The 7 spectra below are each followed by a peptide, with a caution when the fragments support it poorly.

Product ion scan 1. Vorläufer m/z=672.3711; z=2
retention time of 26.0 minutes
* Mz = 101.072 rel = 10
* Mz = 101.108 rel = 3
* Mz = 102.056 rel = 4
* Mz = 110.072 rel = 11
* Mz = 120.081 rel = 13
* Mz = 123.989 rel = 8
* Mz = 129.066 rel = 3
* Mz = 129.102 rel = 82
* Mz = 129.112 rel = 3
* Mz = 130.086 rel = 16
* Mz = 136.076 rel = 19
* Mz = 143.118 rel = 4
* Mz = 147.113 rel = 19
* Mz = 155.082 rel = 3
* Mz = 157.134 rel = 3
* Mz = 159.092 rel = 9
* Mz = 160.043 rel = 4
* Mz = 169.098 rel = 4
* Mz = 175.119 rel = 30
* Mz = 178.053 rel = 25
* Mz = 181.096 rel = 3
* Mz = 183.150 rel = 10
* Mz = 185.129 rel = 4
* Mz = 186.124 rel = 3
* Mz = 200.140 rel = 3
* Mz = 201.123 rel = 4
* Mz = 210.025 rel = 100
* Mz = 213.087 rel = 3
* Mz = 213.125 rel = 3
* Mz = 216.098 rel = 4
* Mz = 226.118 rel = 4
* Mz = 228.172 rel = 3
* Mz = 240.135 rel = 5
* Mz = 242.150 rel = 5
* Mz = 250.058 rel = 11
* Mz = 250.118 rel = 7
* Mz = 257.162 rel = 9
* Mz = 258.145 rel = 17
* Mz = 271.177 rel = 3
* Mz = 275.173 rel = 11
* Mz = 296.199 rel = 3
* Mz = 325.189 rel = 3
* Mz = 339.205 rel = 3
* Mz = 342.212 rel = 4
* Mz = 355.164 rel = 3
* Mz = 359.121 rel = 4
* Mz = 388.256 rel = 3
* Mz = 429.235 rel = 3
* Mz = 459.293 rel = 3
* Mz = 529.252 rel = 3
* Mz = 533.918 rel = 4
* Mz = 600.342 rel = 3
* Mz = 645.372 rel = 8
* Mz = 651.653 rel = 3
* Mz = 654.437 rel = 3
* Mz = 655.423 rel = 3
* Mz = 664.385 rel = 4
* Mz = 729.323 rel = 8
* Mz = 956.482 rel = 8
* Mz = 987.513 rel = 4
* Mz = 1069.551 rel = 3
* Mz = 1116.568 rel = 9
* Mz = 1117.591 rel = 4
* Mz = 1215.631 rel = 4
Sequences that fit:
1. KVEGD(cam)IWALQK - 65%
Ions assigned: 101.072 = imm. Q; 101.108 = a1; 102.056 = imm. E; 129.102 = y1-H2O; 130.086 = y1-NH3; 147.113 = y1; 159.092 = imm. W; 228.172 = b2; 257.162 = y2-H2O; 258.145 = y2-NH3; 275.173 = y2; 339.205 = b3-H2O; 359.121 = int(EGD(cam)); 388.256 = y3; 459.293 = y4; 645.372 = y5; 956.482 = b8; 987.513 = y8; 1116.568 = y9; 1215.631 = y10

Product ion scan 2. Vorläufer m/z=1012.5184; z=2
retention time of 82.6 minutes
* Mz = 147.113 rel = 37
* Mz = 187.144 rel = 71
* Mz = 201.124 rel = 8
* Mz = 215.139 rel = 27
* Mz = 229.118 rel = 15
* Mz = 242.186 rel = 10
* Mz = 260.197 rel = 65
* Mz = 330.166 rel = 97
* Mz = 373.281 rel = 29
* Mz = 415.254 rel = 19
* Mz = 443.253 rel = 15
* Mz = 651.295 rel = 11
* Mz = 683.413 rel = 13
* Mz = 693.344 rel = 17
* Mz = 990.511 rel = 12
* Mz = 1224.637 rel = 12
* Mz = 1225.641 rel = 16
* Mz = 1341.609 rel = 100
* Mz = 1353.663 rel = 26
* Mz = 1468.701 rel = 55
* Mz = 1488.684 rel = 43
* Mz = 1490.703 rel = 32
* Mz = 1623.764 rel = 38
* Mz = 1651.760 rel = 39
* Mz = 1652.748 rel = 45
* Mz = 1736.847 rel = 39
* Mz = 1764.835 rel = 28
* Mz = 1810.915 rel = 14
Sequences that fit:
1. TLDLIDEAYGLDFYILK and a sodium ion in place of a proton (+21.982 Da), position not fixed by the fragments - 90%
Ions assigned: 147.113 = y1; 187.144 = a2; 201.124 = int(LD-CO); 215.139 = b2; 229.118 = int(LD); 242.186 = y2-H2O; 260.197 = y2; 330.166 = b3; 373.281 = y3; 415.254 = a4; 443.253 = b4; 683.413 = y5; 1224.637 = y10; 1225.641 = y10 13C; 1341.609 = b12; 1353.663 = y11; 1468.701 = y12; 1488.684 = b13; 1623.764 = a14; 1651.760 = b14; 1736.847 = a15; 1764.835 = b15

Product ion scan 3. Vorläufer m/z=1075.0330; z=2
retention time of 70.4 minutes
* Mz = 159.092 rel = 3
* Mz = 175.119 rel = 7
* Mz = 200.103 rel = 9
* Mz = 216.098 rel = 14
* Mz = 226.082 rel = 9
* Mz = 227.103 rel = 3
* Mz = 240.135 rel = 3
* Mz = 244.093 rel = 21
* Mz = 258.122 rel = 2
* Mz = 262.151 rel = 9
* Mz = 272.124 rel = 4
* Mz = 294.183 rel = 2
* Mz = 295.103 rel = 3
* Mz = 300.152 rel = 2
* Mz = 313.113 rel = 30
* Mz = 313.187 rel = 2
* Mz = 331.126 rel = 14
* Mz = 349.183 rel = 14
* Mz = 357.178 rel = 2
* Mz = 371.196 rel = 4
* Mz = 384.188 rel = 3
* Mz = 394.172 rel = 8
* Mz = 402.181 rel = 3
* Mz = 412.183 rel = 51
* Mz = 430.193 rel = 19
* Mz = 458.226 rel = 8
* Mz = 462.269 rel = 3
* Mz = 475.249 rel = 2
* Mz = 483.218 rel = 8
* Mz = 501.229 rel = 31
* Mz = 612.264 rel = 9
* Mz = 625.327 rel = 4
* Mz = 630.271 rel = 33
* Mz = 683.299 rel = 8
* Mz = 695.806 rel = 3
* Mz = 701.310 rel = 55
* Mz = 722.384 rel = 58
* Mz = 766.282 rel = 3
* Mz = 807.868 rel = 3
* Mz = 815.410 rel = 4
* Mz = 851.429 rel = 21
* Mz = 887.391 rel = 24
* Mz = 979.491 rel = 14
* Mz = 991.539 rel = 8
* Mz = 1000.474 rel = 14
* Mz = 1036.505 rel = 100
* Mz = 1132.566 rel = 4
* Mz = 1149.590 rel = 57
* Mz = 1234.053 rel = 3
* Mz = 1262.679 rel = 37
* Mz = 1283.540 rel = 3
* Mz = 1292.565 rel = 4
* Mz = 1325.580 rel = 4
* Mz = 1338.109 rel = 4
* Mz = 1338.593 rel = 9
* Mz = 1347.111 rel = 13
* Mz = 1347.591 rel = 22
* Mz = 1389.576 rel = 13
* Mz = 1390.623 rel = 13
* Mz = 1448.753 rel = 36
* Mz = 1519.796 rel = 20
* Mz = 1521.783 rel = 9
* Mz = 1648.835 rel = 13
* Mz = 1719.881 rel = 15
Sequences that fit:
1. (cam)-DASVAEAWLLGQEPYLSSR - 60%
2. D(cam)ASVAEAWLLGQEPYLSSR - 10%
Localization is not certain.
Ions assigned for the first candidate: 159.092 = imm. W; 175.119 = y1; 216.098 = a2; 226.082 = b2-H2O; 227.103 = int(EP); 244.093 = b2; 258.122 = int(AW); 262.151 = y2; 272.124 = int(AEA); 313.113 = b3-H2O; 331.126 = b3; 349.183 = y3; 371.196 = int(VAEA); 412.183 = b4-H2O; 430.193 = b4; 462.269 = y4; 483.218 = b5-H2O; 501.229 = b5; 612.264 = b6-H2O; 625.327 = y5; 630.271 = b6; 683.299 = b7-H2O; 701.310 = b7; 722.384 = y6; 851.429 = y7; 887.391 = b8; 979.491 = y8; 1000.474 = b9; 1036.505 = y9; 1132.566 = y10-NH3; 1149.590 = y10; 1262.679 = y11; 1448.753 = y12; 1519.796 = y13; 1648.835 = y14; 1719.881 = y15

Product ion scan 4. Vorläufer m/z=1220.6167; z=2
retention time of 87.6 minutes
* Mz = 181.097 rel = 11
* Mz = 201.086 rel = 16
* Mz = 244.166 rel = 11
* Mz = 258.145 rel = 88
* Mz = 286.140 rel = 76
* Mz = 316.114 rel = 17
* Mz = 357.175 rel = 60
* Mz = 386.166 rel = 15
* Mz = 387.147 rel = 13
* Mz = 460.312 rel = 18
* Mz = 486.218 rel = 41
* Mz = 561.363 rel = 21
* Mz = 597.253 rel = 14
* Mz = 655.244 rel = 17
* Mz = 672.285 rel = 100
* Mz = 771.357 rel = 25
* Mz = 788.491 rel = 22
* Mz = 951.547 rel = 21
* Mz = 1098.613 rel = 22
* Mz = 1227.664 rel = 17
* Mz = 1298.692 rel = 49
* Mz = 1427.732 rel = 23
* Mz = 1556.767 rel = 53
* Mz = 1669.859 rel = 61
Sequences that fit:
1. (cam)-DLAEEGVLEEAEFYNITSLIK - 65%
2. D(cam)LAEEGVLEEAEFYNITSLIK - 10%
Localization is not certain.
Ions assigned for the first candidate: 201.086 = int(AE); 258.145 = a2; 286.140 = b2; 316.114 = int(EEG); 357.175 = b3; 387.147 = int(AEEG); 460.312 = y4; 486.218 = b4; 561.363 = y5; 597.253 = b5-H2O; 672.285 = b6; 771.357 = b7; 788.491 = y7; 951.547 = y8; 1098.613 = y9; 1227.664 = y10; 1298.692 = y11; 1427.732 = y12; 1556.767 = y13; 1669.859 = y14

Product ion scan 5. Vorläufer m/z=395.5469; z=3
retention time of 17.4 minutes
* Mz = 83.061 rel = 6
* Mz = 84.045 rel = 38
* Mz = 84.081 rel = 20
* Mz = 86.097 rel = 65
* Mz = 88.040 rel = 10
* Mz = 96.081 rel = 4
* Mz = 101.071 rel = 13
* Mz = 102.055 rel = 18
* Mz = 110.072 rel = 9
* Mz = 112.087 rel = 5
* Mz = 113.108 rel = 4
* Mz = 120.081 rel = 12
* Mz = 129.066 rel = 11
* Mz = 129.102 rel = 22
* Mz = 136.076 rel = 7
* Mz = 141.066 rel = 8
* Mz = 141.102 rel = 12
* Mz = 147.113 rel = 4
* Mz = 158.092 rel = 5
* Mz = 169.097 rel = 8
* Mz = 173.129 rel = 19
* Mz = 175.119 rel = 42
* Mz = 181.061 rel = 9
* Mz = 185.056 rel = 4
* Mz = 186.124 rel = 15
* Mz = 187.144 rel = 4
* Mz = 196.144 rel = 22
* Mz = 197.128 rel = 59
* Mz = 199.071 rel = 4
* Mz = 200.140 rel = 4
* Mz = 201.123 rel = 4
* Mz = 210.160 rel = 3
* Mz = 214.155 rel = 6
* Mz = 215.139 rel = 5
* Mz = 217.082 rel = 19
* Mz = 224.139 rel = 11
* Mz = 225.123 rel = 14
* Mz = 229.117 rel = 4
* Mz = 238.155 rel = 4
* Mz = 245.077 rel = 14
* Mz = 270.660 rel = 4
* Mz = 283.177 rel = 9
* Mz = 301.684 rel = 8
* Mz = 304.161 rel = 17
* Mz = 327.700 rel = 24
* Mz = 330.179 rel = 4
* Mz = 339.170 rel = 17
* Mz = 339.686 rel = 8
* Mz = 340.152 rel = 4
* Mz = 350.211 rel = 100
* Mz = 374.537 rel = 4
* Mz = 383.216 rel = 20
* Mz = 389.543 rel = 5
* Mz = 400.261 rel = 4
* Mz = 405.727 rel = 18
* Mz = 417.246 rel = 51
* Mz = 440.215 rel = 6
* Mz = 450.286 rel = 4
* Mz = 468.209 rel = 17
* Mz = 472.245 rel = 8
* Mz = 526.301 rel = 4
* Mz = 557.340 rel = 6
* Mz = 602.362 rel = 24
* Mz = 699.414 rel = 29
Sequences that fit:
1. QLDEPK(cam)LER - 75%
Ions assigned: 84.045 = imm. E-H2O; 86.097 = imm. L/I; 88.040 = imm. D; 101.071 = a1; 102.055 = imm. E; 112.087 = imm. R-NH3; 158.092 = y1-NH3; 175.119 = y1; 201.123 = int(LD-CO); 214.155 = a2; 217.082 = int(DE-CO); 224.139 = b2-H2O; 225.123 = b2-NH3; 229.117 = int(LD); 245.077 = int(DE); 283.177 = int(PK(cam)); 301.684 = y4++; 304.161 = y2; 339.170 = b3-H2O; 340.152 = b3-NH3; 350.211 = y5++; 389.543 = p-H2O+++; 405.727 = y6-H2O++; 417.246 = y3; 468.209 = b4-H2O; 472.245 = y7++; 602.362 = y4; 699.414 = y5

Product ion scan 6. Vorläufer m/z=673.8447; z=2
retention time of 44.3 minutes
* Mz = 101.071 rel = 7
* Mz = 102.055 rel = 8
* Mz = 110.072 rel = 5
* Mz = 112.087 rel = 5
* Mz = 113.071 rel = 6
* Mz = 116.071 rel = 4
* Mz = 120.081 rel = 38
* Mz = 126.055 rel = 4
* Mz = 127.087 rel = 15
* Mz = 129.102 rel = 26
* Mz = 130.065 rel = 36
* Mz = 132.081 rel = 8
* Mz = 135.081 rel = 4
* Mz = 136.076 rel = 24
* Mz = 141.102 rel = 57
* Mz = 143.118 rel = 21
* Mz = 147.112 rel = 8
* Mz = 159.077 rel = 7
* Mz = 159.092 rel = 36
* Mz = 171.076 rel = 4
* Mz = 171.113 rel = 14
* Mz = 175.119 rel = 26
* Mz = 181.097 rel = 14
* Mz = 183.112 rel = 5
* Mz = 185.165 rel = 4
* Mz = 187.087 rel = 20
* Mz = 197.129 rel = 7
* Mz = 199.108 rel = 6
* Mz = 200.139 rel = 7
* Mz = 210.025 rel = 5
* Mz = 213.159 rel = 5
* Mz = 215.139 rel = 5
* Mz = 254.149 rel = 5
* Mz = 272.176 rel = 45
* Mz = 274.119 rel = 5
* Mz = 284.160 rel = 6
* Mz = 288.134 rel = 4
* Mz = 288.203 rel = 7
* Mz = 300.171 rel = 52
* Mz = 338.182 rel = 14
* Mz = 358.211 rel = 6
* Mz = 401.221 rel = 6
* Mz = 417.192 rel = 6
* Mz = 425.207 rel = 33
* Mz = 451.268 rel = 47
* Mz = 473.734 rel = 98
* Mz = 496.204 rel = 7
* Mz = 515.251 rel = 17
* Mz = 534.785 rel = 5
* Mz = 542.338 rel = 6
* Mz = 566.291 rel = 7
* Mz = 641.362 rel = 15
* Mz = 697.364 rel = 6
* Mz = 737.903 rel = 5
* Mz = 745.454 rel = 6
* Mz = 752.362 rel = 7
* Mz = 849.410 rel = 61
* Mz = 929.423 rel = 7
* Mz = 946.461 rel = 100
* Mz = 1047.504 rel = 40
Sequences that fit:
1. LWTPPE(cam)DYRL - 70%
2. LWTPPED(cam)YRL - 5%
Localization is not certain.
Ions assigned for the first candidate: 112.087 = imm. R-NH3; 136.076 = imm. Y; 159.092 = imm. W; 171.113 = int(TP-CO); 181.097 = int(TP-H2O); 199.108 = int(TP); 272.176 = a2; 288.134 = int(WT); 288.203 = y2; 300.171 = b2; 401.221 = b3; 425.207 = y6++; 451.268 = y3; 473.734 = y7++; 496.204 = int(PPE(cam)D); 515.251 = y8-H2O++; 566.291 = y4; 752.362 = y5; 849.410 = y6; 929.423 = y7-NH3; 946.461 = y7; 1047.504 = y8

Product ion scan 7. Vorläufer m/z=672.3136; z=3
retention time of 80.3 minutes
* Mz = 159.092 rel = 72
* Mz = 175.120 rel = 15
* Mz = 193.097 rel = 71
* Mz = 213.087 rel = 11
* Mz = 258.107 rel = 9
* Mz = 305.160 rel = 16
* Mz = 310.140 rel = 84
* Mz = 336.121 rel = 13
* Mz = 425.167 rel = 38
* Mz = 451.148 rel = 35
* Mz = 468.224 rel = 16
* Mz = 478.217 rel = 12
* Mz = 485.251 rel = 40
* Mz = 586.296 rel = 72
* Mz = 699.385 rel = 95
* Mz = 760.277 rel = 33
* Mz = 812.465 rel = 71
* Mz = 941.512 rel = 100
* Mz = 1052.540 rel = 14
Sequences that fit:
1. (cam)-YDDPPDWQEILTYFR - 65%
2. YD(cam)DPPDWQEILTYFR - 5%
Localization is not certain.
Ions assigned for the first candidate: 159.092 = imm. W; 175.120 = y1; 193.097 = a1; 213.087 = int(DP); 258.107 = int(QE); 305.160 = y2-NH3; 310.140 = int(DPP); 336.121 = b2; 425.167 = int(DDPP); 451.148 = b3; 468.224 = y3-NH3; 485.251 = y3; 586.296 = y4; 699.385 = y5; 760.277 = b6; 812.465 = y6; 941.512 = y7; 1052.540 = y8-NH3

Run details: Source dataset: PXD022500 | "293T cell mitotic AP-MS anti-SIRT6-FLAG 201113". Sample from Homo sapiens. Recorded for this sample: strain: HEK293T; material: cells; treatment: paclitaxel (mitotic arrest); time: mitosis; medium: DMEM with 10% fetal bovine serum; extract: anti-FLAG immunoprecipitation, in-gel digest. The proteins were cleaved with trypsin. Spectra from Q Exactive HF, fragmentation method HCD.